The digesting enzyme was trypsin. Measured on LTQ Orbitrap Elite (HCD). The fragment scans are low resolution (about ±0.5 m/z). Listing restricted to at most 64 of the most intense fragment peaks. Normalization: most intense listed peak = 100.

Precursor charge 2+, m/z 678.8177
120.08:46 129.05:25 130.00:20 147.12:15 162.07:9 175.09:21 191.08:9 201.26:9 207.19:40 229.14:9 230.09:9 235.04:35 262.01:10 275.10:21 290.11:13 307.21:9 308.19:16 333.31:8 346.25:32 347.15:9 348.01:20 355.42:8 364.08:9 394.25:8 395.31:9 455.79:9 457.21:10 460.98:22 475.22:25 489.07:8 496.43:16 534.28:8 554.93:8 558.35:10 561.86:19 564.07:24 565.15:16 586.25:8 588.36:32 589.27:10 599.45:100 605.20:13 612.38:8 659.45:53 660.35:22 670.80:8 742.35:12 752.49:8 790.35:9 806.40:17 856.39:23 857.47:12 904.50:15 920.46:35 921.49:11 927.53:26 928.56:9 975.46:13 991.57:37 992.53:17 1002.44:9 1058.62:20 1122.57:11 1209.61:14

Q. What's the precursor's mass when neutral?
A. Computed: 1355.621 Da. Method: (m/z − 1.00728) × 2.

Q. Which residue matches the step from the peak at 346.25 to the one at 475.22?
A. Taking the difference yields 128.97, in agreement with glutamate (E), residue mass 129.04.

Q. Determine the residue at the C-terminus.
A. It is lysine (K).

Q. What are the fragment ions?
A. 147.12 y_1 +K | 275.10 y_3 +GA | 346.25 y_4 +A | 475.22 y_5 +E | 588.36 y_6 +I | 659.45 y_7 +A | 806.40 y_8 +M(ox) | 920.46 y_9 +N | 460.98 y_9++ | 991.57 y_10 +A | 496.43 y_10++ | 1122.57 y_11 +M | 561.86 y_11++ | 1209.61 y_12 +S | 235.04 b_2 +FS | 457.21 y_5-H2O | 534.28 b_5-NH3 | 207.19 a_2 | 589.27 y_6 isotope | 660.35 y_7 isotope | 921.49 y_9 isotope | 992.53 y_10 isotope

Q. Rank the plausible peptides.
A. FSMANM(ox)AIEAGAK [strong]

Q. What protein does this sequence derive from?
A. 3-isopropylmalate dehydratase large subunit (leuC, B8I4G0, Ruminiclostridium cellulolyticum), residues 212 to 224.